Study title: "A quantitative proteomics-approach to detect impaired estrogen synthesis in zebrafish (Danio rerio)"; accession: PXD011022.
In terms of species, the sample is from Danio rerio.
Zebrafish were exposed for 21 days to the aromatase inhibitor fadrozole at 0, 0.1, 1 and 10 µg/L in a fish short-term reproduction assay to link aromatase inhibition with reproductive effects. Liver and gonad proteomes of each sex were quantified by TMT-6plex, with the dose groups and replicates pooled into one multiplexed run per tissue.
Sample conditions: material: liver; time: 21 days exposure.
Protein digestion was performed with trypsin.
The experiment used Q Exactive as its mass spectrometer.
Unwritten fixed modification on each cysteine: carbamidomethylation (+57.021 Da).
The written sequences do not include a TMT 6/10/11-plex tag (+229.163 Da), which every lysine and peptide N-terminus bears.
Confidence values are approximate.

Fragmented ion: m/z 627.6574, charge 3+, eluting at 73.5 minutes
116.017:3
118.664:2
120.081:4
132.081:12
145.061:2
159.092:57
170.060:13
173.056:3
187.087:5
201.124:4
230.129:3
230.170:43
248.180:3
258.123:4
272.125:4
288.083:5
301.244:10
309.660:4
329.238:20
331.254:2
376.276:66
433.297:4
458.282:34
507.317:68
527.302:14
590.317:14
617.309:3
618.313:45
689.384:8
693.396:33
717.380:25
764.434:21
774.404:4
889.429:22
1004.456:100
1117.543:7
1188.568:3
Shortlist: {"VECVGDDIAWMK": 0.99}
PTMs: only the fixed ones
Elemental formula: C77[13C]8H135N17[15N]2O24S2
Matched intensity: 89%
Backbone bonds with an ion: 11 of 11
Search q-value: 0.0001
Neutral mass: 1879.950 Da
Interpreted peaks: y(1) (376.276) | y(2) (507.317) | y(3) (693.396) | y(4) (764.434) | b(1) (329.238) | b(2) (458.282) | b(3) (618.313) | b(4) (717.380) | b(5) (774.404) | b(6) (889.429) | b(7) (1004.456) | b(8) (1117.543) | b(9) (1188.568) | a(1) (301.244) | a(3) (590.317) | a(4) (689.384) | GD-CO internal (145.061) | GD internal (173.056) | AW-CO internal (230.129) | AW internal (258.123) | VGD internal (272.125) | GDD internal (288.083) | imm(W) (159.092) | intact tag (230.170)